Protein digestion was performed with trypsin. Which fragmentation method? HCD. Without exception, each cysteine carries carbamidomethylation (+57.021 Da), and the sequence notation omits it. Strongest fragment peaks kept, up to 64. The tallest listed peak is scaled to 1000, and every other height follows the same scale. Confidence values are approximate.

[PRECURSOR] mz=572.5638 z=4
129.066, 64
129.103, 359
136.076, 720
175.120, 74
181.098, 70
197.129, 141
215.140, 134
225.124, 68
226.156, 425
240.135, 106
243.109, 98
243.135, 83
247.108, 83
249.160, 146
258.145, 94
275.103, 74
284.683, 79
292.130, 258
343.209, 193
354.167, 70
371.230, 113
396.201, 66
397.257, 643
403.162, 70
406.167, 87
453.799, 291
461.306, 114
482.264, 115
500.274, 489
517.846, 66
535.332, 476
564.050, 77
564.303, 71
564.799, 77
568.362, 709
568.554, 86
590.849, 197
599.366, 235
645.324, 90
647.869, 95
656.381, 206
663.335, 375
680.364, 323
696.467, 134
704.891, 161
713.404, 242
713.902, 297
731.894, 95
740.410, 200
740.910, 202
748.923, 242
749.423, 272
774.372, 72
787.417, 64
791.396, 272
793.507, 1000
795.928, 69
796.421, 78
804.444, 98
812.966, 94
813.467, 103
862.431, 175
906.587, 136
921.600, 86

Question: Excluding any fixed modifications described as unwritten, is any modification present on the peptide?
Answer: No, nothing to report.

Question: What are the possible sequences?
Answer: KELEYQANNQYIPKPKPAR [99%]

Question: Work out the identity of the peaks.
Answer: 136.076 imm Y, 175.120 y1, 215.140 internal-EL-CO, 225.124 internal-EL-H2O, 226.156 internal-PK, 240.135 b2-H2O, 243.109 internal-NQ, 243.135 internal-EL, 258.145 b2, 284.683 y5(2+), 292.130 internal-YQ, 343.209 y3, 371.230 b3, 396.201 b6(2+), 397.257 y7(2+), 453.799 y8(2+), 482.264 b4-H2O, 500.274 b4, 535.332 y9(2+), 568.362 y5, 590.849 y10-NH3(2+), 599.366 y10(2+), 645.324 b5-H2O, 647.869 y11-NH3(2+), 656.381 y11(2+), 663.335 b5, 704.891 y12-NH3(2+), 713.404 y12(2+), 713.902 y12(2+)+i, 740.410 y13-NH3(2+), 740.910 y13-NH3(2+)+i, 748.923 y13(2+), 749.423 y13(2+)+i, 774.372 b6-NH3, 791.396 b6, 793.507 y7, 804.444 y14-NH3(2+), 862.431 b7, 906.587 y8

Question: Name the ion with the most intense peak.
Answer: m/z 793.507 represents y7, namely the last 7 residues (PKPKPAR), charge 1+.